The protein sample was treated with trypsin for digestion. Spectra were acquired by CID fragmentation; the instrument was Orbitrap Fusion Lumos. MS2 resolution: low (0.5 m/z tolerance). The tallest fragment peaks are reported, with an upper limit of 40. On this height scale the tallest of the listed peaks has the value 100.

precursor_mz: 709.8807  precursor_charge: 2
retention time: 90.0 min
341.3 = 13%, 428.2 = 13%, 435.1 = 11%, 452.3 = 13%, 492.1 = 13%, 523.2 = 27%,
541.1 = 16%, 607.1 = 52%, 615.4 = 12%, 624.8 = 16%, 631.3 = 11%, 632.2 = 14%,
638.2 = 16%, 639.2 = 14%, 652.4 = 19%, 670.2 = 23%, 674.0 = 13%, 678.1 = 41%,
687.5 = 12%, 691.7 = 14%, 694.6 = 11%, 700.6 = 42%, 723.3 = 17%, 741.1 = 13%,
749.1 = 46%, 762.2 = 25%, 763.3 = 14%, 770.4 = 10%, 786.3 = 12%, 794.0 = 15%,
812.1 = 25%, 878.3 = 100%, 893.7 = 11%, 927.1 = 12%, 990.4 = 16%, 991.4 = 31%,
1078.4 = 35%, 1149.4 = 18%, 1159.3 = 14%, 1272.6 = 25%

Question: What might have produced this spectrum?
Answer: {"GLVASIEAADTMLK": "99%"}

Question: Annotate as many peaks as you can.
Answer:
m/z 341.3: b4
m/z 428.2: b5
m/z 492.1: y4
m/z 523.2: b6-H2O
m/z 541.1: b6
m/z 607.1: y5
m/z 624.8: y12++
m/z 670.2: b7
m/z 678.1: y6
m/z 700.6: p-H2O++
m/z 723.3: b8-H2O
m/z 741.1: b8
m/z 749.1: y7
m/z 812.1: b9
m/z 878.3: y8
m/z 991.4: y9
m/z 1078.4: y10
m/z 1149.4: y11
m/z 1159.3: b12
m/z 1272.6: b13

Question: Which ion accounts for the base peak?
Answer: That's y8 at m/z 878.3, in other words the last 8 residues (EAADTMLK), charge 1+.

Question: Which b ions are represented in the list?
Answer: b4, b5, b6, b7, b8, b9, b12 and b13.